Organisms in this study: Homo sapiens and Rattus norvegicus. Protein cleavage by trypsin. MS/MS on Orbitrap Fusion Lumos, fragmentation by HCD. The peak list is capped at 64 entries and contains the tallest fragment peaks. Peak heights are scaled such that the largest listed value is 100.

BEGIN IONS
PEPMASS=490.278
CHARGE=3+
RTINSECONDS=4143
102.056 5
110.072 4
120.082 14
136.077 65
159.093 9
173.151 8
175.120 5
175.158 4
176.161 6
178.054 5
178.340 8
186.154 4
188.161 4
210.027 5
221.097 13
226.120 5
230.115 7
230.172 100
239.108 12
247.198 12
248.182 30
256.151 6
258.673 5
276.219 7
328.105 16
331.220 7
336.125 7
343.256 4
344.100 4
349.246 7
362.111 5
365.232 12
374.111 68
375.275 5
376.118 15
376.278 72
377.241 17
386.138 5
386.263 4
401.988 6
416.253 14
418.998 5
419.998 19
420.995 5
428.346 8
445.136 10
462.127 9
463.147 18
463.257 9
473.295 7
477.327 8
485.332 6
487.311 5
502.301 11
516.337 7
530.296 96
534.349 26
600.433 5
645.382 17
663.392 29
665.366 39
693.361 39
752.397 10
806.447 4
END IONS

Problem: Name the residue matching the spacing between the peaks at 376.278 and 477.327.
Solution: The difference is 101.049, which corresponds to threonine (T), residue mass 101.048.

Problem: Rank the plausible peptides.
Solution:
  (+229.16)-WNYIEGTK(+229.16) (99%)

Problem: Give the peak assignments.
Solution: 102.056 immonium E | 136.077 immonium Y | 159.093 immonium W | 230.172 whole tag | 258.673 y3-H2O 2+ | 376.278 y1 | 416.253 b1 | 477.327 y2 | 502.301 a2 | 516.337 y3-H2O | 530.296 b2 | 534.349 y3 | 645.382 y4-H2O | 663.392 y4 | 665.366 a3 | 693.361 b3 | 806.447 b4

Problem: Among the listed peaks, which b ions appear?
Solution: b1, b2, b3 and b4.

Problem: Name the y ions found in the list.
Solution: y1, y2, y3 and y4.